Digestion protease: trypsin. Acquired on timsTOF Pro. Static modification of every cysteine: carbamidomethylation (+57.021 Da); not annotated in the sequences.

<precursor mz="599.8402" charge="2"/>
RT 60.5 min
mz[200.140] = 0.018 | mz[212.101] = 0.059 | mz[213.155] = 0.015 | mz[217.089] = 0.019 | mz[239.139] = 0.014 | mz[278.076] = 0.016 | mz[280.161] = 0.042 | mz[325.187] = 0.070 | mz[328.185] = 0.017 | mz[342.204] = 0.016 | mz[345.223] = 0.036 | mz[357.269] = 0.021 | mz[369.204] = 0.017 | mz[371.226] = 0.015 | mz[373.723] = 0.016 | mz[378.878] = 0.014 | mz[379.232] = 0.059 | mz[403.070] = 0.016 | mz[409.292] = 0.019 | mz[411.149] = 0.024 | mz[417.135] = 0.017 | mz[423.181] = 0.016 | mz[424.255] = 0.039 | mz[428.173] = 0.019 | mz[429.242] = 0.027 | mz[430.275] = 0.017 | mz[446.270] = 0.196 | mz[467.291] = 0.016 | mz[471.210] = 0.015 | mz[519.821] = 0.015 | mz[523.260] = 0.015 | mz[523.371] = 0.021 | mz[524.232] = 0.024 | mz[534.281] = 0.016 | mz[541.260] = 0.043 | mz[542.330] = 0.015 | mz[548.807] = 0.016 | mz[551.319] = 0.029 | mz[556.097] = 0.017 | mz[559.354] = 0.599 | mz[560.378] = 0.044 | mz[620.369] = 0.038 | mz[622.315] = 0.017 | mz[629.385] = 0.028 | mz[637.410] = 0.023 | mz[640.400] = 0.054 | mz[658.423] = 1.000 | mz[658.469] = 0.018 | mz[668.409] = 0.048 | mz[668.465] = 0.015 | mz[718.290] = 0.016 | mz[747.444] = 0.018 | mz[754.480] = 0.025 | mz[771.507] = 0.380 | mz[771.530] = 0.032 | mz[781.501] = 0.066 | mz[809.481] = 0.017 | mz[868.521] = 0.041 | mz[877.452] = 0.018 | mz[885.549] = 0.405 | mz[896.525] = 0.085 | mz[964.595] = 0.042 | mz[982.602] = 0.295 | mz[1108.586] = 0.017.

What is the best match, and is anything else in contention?
1. TDPNIVLTLGR [very strong, 99%]

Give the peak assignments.
internal PN	212.101
internal PNI	325.187
y(3)	345.223
b(4)-NH3	411.149
internal PNIV	424.255
b(4)	428.173
y(4)-NH3	429.242
y(4)	446.270
b(5)-NH3	524.232
b(5)	541.260
y(5)-NH3	542.330
y(5)	559.354
b(6)-H2O	622.315
y(6)	658.423
y(7)-NH3	754.480
y(7)	771.507
y(8)-NH3	868.521
y(8)	885.549
y(9)-H2O	964.595
y(9)	982.602

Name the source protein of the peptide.
Zona pellucida sperm-binding protein 4 (LOC113080039, A0A6P6NI18, Carassius auratus), residues 434 to 444; number of other genes with the same peptide: 26.

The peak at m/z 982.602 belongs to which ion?
That peak, m/z 982.602, is y(9): the last 9 residues (PNIVLTLGR), charge 1+.

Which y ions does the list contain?
y3, y4, y5, y6, y7, y8 and y9.

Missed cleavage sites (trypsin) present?
No, none.